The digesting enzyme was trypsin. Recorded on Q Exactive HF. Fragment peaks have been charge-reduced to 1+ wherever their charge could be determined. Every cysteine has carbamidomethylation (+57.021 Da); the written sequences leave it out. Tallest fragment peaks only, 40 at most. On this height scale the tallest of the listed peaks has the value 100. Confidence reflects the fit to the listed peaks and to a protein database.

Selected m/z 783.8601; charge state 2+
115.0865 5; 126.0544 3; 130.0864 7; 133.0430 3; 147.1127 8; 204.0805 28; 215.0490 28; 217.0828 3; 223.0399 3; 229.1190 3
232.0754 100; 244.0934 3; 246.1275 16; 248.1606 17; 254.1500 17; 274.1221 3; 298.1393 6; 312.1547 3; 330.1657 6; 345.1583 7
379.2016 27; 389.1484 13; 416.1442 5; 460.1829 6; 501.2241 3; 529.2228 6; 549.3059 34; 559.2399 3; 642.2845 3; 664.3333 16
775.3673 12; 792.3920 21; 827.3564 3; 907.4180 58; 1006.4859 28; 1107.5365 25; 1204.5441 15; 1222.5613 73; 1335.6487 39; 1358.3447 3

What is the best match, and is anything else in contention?
ACIDTVDQDGIMTK
How sure: firm, 99%
Runners-up: nothing close

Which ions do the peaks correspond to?
130.0864 is y1-NH3, 133.0430 is immonium C(cam), 147.1127 is y1, 204.0805 is a2, 217.0828 is internal DT, 229.1190 is internal ID, 232.0754 is b2, 244.0934 is internal DQ, 246.1275 is internal CI-CO, 248.1606 is y2, 274.1221 is internal CI, 312.1547 is internal IDT-H2O, 330.1657 is internal IDT, 345.1583 is b3, 379.2016 is y3, 389.1484 is internal CID, 416.1442 is internal DQDG, 460.1829 is b4, 549.3059 is y5, 664.3333 is y6, 775.3673 is y7-NH3, 792.3920 is y7, 907.4180 is y8, 1006.4859 is y9, 1107.5365 is y10, 1204.5441 is y11-H2O, 1222.5613 is y11, 1335.6487 is y12

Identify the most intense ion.
Identity of m/z 232.0754: b2 - the first 2 residues (AC), charge 1+.

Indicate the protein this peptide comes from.
Isocitrate dehydrogenase [NADP] (BJF96_g7104, A0A2J8E5U6), residues 419 to 432.

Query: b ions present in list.
b2, b3 and b4.